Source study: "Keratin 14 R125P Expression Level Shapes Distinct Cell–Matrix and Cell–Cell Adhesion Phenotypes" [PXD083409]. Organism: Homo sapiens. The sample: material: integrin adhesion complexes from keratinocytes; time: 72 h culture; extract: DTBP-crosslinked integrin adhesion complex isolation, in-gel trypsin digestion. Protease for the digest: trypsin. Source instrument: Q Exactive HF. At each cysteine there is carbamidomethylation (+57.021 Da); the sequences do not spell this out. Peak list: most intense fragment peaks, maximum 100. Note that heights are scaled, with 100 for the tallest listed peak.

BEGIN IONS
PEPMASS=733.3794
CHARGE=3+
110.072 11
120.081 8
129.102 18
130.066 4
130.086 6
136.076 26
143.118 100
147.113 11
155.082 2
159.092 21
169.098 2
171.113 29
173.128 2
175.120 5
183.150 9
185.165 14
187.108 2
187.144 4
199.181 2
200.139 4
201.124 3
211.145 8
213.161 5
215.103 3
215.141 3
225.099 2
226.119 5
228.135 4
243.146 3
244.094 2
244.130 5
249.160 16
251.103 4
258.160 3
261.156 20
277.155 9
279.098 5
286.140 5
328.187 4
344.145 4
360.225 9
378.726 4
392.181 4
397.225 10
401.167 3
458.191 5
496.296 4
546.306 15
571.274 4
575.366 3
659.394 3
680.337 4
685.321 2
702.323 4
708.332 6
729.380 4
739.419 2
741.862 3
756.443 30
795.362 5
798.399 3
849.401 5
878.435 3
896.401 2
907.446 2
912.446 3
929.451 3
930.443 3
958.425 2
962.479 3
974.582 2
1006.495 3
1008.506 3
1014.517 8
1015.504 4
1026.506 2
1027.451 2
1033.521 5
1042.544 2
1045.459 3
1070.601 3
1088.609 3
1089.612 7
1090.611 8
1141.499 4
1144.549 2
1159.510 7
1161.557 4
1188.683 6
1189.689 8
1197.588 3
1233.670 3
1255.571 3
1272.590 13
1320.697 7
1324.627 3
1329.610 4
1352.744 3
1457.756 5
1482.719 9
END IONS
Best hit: AVDDLNLHSYSNLPIWVNK
Confidence: 99%
Mods: none; Chemical formula: C100H152N26O30; Calculated mass: 2197.1168 Da; Error: -0.2 ppm; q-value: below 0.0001; Neutral mass: 2197.116 Da; Order not shown by the fragments: A1-V2, L5-L7, S11-N12
Explained peaks:
- a_2+, 143.118
- y_6+, 756.443
- b_2+, 171.113
- imm(Y), 136.076
- imm(W), 159.092
- y_2+, 261.156
- y_1-H2O+, 129.102
- y_4+, 546.306
- y_1+, 147.113
- imm(H), 110.072
- internal PIW, 397.225
- y_3+, 360.225
- internal LP-CO, 183.150
- internal LP, 211.145
- y_17++, 1014.517
- y_11+, 1320.697
- y_1-NH3+, 130.086
- b_3+, 286.140
- y_12+, 1457.756
- internal DDLN, 458.191
- y_2-NH3+, 244.130
- internal PIWV, 496.296
- internal LN, 228.135
- y_6++, 378.726
- b_12+, 1329.610
- internal DDL, 344.145
- y_12++, 729.380
- internal LN-CO, 200.139
- internal SY, 251.103
- b_4+, 401.167
- y_10+, 1233.670
- y_9+, 1070.601
- y_5+, 659.394
- internal VD, 215.103
- y_2-H2O+, 243.146
- b_8+, 878.435
- internal HS, 225.099
- internal VD-CO, 187.108
- y_6-NH3+, 739.419
- b_18++, 1026.506